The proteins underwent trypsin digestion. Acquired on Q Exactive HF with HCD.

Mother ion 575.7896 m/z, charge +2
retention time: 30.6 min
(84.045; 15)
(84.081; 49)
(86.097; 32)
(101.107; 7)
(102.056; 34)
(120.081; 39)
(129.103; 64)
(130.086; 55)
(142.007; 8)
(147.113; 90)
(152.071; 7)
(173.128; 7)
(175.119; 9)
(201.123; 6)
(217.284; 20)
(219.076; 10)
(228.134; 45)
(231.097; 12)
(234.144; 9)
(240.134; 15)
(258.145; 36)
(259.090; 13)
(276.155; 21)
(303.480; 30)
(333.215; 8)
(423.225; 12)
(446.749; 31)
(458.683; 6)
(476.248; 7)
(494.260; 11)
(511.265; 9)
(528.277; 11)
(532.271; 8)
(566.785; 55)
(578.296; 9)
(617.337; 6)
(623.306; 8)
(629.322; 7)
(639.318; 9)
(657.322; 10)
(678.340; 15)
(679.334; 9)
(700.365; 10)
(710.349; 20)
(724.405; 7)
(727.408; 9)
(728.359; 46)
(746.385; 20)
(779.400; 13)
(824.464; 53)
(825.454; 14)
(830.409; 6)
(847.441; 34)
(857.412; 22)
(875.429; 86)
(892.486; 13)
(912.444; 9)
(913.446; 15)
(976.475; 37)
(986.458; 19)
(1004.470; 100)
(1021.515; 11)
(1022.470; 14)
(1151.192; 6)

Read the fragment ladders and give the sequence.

The 2+ precursor ion, m/z 575.7896, has neutral mass 1149.565 Da.

y series, read from the C-terminus, starting from water plus a proton (19.018):
y1 147.113: +128.095 = K
y2 276.155: +129.042 = E
y3 423.225: +147.070 = F
y4 494.260: +71.035 = A
y5 623.306: +129.046 = E
y6 779.400: +156.094 = R
y7 892.486: +113.086 = L/I
y8 1021.515: +129.029 = E
Subtract the last y ion from the whole peptide (MH+): 129.06 = E

Series: b; read from: N-terminus; start: a proton (1.007):
b2 259.090: +258.083 = a mass that would fit E + E
b4 528.277: +269.187 = maybe L/I + R; order not shown
b5 657.322: +129.045 = E
b6 728.359: +71.037 = A
b7 875.429: +147.070 = F
b8 1004.470: +129.041 = E
Difference between MH+ less water and the last b ion: 128.09 = K

The matching peptide is EEIREAFEK; 1149.567 Da is its calculated mass. Note that the steps do not separate L from I.

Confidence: 99%
Fragment ions:
- 147.113: y1 +K
- 276.155: y2 +E
- 423.225: y3 +F
- 494.260: y4 +A
- 623.306: y5 +E
- 779.400: y6 +R
- 892.486: y7 +I
- 446.749: y7++
- 1021.515: y8 +E
- 511.265: y8++
- 259.090: b2 +EE
- 528.277: b4 +IR
- 657.322: b5 +E
- 728.359: b6 +A
- 875.429: b7 +F
- 1004.470: b8 +E
- 129.103: y1-H2O
- 130.086: y1-NH3
- 258.145: y2-H2O
- 476.248: y4-H2O
- 639.318: b5-H2O
- 710.349: b6-H2O
- 857.412: b7-H2O
- 986.458: b8-H2O
- 102.056: a1
- 231.097: a2
- 629.322: a5
- 700.365: a6
- 976.475: a8
- 566.785: p-H2O++
- 84.045: immonium E-H2O
- 84.081: immonium K-NH3
- 86.097: immonium L/I
- 101.107: immonium K
- 120.081: immonium F